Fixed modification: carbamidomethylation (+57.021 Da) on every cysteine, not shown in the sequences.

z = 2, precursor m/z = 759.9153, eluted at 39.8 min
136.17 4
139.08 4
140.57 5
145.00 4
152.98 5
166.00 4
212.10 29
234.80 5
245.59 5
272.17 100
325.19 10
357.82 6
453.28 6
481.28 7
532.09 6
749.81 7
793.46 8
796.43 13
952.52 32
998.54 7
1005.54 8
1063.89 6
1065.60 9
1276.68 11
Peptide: IEPNIGVVNVPDPR (prob. 0.90)
Elemental formula: C67H111N19O21
Calculated mass: 1517.8202 Da
Mass error: -2.7 ppm
Explained intensity: 68%
Bond coverage: 5 of 13
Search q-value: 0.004
From protein: Ribosome-binding ATPase YchF (ychF, A5FH20)
Position in protein: 35-48
Taxon: Flavobacterium johnsoniae
Observed mass: 1517.816 Da
Order taken from the database: I1-E2, P3-N4, G6-V7, V8-D12, P13-R14
Annotated peaks:
* 212.10 = int. PN
* 272.17 = y2
* 325.19 = int. PNI
* 796.43 = y7
* 952.52 = y9
* 1065.60 = y10
* 1276.68 = y12

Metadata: The sample material stems from Flavobacterium johnsoniae UW101. Recorded for this sample: strain: UW101; extract: SDS-PAGE gel bands, trypsin digest. The proteins had been digested by trypsin. Data were collected on Orbitrap Fusion Lumos.